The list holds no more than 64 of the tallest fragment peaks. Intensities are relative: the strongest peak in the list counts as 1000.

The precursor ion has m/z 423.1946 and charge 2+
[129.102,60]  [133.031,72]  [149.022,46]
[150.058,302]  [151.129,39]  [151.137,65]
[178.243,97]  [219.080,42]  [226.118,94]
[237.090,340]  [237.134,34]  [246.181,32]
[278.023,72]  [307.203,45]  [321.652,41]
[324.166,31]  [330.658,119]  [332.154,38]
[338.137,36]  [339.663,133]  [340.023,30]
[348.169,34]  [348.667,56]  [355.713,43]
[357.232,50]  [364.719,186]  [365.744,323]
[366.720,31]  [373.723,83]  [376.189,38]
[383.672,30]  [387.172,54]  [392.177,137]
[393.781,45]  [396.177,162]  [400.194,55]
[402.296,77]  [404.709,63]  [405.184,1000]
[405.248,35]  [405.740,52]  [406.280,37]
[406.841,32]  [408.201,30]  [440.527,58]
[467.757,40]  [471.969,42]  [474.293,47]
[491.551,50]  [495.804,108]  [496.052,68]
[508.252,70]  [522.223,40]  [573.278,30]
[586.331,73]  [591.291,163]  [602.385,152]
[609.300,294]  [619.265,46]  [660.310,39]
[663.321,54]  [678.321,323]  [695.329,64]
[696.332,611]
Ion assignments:
  150.058 y1
  237.090 y2
  338.137 y3
  522.223 y5
  237.134 b2
  324.166 b3
  508.252 b5
  609.300 b6
  696.332 b7
  348.667 b7^2
  219.080 y2-H2O
  591.291 b6-H2O
  678.321 b7-H2O
  339.663 b7-H2O^2
Peptide matches:
1. VHSPSTSM - 99%
Chemical formula: C34H56N10O13S | Precursor mass error: -0.3 ppm | Share of listed intensity explained: 36% | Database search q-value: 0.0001 | Species: Homo sapiens | Neutral mass: 844.375 Da | Order not fixed by the main ion series: V1-H2, P4-S5

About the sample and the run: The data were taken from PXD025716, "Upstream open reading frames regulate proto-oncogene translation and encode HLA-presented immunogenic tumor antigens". The sample material stems from Homo sapiens. Conditions of this sample: material: CD34-enriched hematopoietic progenitor cells from mobilized blood; clinical group: benign (no hematological malignancy); extract: HLA class I peptides (W6/32 immunoaffinity); method: nano-LC-MS/MS, Orbitrap Fusion Lumos, CID, positive. The peptides went into the measurement without being digested by a protease. Fragmentation = CID.